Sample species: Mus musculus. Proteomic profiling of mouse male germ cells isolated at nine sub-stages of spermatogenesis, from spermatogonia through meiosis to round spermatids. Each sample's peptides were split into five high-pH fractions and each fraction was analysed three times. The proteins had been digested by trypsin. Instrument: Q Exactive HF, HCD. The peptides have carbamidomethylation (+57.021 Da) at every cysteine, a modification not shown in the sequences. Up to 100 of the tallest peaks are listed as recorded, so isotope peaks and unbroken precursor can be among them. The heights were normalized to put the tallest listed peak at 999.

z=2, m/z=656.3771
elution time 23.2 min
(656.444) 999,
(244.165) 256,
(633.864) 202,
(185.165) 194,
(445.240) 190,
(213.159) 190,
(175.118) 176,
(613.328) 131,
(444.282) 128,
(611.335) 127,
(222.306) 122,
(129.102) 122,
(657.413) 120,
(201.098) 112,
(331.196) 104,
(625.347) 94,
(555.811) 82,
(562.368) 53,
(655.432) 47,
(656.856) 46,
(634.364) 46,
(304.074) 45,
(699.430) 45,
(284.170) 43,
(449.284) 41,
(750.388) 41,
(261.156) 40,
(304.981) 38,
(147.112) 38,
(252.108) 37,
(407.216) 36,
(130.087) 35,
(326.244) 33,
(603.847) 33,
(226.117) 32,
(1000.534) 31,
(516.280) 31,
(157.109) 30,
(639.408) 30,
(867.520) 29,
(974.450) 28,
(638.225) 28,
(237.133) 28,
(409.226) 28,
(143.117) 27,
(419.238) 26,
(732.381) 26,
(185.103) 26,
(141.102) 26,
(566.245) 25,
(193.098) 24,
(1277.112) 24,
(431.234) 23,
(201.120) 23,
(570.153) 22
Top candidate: IVVHLHPAPSNK (very strong)
Modified residues: none
Calculated monoisotopic mass: 1310.7459 Da
Mass error: -4.8 ppm
Bond coverage: 9 of 11
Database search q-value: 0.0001
Species: Mus musculus
Neutral mass: 1310.740 Da
Stretches of unproven order: I1-V2, P9-S10
Fragment annotation: {"185.17": "a2", "445.24": "y4", "213.16": "b2", "613.33": "y6", "129.10": "y1-H2O", "562.37": "b5", "699.43": "b6", "449.28": "b4", "750.39": "y7", "261.16": "y2", "147.11": "y1", "130.09": "y1-NH3", "1000.53": "y9", "516.28": "y5", "867.52": "b8", "419.24": "int(LHPA)", "732.38": "y7-H2O"}